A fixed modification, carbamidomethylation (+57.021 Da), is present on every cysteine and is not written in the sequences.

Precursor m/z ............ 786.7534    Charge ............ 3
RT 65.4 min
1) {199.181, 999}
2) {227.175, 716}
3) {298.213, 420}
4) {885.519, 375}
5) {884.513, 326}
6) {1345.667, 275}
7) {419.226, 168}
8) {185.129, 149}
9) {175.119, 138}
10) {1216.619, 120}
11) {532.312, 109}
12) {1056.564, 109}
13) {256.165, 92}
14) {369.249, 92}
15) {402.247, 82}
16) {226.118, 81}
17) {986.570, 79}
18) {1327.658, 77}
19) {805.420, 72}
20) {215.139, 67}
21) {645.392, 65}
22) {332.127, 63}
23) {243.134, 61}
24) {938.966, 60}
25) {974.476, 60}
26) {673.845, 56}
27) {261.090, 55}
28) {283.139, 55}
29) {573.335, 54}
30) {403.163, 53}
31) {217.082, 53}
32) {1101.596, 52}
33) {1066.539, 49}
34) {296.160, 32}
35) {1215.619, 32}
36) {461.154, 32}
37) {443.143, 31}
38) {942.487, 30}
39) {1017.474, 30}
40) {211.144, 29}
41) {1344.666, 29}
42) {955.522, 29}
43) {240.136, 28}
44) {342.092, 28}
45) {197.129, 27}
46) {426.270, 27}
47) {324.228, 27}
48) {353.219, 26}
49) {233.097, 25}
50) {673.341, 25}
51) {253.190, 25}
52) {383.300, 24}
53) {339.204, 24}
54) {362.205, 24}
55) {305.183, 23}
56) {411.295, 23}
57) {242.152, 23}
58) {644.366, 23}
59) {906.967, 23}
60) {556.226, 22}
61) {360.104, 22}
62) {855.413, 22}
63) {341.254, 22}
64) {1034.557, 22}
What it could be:
1) LLALAGQQSEDM[Oxidation]RATLLEAGVR (probable)
Mods: oxidation on M12
Elemental formula: C99H172N30O34S
Precursor error: +0.5 ppm
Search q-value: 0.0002
Observed mass: 2357.238 Da
Peak assignments:
  175.12 y1
  185.13 LA internal
  197.13 TL-H2O internal
  199.18 a2
  215.14 TL internal
  217.08 SE internal
  227.18 b2
  242.15 LAG internal
  243.13 LE internal
  256.17 ALA internal
  298.21 b3
  369.25 LALA internal
  383.30 a4
  402.25 y4
  411.30 b4
  644.37 y6
  906.97 y17-CH4SO++
  938.97 y17++
  942.49 y18-CH4SO++
  974.48 y18++
  1066.54 y20++
Likely interfering peptide: IIEDDTPAALIGGTGK, 2+, precursor 785.92. Ions: y3 305.18, y4 362.21, y5 419.23, y6 532.31, y7 645.39, b8 855.41, y13 1215.62, y14 1344.67

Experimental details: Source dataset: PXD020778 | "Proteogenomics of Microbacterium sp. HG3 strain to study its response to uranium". Sampled organism(s): Microbacterium sp. The sample: strain: HG3. Digestion was done with trypsin. The peptides were measured on Q Exactive HF.